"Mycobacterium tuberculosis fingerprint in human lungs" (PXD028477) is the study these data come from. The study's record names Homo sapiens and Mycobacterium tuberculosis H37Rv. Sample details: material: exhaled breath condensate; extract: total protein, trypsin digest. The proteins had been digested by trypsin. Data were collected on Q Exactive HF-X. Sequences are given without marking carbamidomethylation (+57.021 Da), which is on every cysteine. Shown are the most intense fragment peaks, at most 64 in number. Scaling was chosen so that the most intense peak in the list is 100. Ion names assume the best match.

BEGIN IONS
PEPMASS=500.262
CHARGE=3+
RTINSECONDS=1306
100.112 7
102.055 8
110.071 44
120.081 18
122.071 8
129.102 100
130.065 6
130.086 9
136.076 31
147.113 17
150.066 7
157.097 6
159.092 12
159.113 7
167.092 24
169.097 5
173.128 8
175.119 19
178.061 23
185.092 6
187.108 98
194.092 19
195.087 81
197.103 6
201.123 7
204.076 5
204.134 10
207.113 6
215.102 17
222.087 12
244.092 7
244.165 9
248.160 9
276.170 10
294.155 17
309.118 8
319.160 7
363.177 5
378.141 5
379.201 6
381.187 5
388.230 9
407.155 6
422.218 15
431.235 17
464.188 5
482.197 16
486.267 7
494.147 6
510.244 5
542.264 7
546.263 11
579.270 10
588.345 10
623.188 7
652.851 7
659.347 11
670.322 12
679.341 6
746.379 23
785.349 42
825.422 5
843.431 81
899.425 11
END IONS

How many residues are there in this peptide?
The peptide has 13 residues.

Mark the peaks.
- 175.119: y1
- 431.235: y3
- 546.263: y4
- 659.347: y5
- 746.379: y6
- 843.431: y7
- 422.218: y7(2+)
- 486.267: y8(2+)
- 652.851: y11(2+)
- 195.087: b2
- 294.155: b3
- 381.187: b4
- 825.422: y7-H2O
- 363.177: b4-H2O
- 510.244: b5-H2O
- 167.092: a2
- 110.071: immonium H
- 120.081: immonium F

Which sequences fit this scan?
GHVSFKPSLDQQR
P(correct): 0.99

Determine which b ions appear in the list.
b2, b3 and b4.

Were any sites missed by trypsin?
There are none.

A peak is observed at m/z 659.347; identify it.
The signal at m/z 659.347 corresponds to y5, namely the last 5 residues (LDQQR), charge 1+.

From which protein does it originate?
Inter-alpha-trypsin inhibitor heavy chain H3 (ITIH3, Q06033, Homo sapiens), residues 222 to 234.